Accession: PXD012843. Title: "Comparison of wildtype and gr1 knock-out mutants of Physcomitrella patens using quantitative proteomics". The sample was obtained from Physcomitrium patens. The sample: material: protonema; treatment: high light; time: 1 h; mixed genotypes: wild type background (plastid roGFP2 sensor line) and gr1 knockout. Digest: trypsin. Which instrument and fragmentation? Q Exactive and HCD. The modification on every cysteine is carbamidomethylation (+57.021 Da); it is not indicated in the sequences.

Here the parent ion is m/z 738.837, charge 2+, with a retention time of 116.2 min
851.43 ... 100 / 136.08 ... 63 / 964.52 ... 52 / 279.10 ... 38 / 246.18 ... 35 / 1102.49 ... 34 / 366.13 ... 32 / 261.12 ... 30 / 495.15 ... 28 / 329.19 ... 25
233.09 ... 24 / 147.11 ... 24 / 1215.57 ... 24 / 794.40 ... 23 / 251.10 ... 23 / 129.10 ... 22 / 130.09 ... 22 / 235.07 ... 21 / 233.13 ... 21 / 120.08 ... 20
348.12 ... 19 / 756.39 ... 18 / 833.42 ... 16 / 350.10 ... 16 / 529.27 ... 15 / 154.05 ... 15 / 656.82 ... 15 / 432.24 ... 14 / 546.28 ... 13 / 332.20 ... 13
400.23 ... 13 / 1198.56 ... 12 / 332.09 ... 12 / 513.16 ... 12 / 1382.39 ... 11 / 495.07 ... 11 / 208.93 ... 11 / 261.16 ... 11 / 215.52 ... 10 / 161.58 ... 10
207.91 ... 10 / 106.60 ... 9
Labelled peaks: y(1) 147.11, y(2) 246.18, y(4) 432.24, y(5) 546.28, y(7) 794.40, y(8) 851.43, y(9) 964.52, y(11) 1198.56, b(2) 279.10, b(3) 366.13, b(4) 513.16, y(1)-H2O 129.10, y(1)-NH3 130.09, y(5)-NH3 529.27, y(8)-H2O 833.42, b(3)-H2O 348.12, b(4)-H2O 495.15, a(2) 251.10, internal SM(+15.99) 235.07, internal DSM(+15.99)-H2O 332.09, internal DSM(+15.99) 350.10, F immonium 120.08, Y immonium 136.08
Ranking:
1) YDSM(+15.99)LGTFNADVK [firm, 99%]
Modified residues: oxidation on M4
Monoisotopic mass: 1475.6602 Da
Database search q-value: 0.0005
Measured neutral mass: 1475.659 Da
Order not fixed by the main ion series: Y1-D2, T7-F8, A10-D11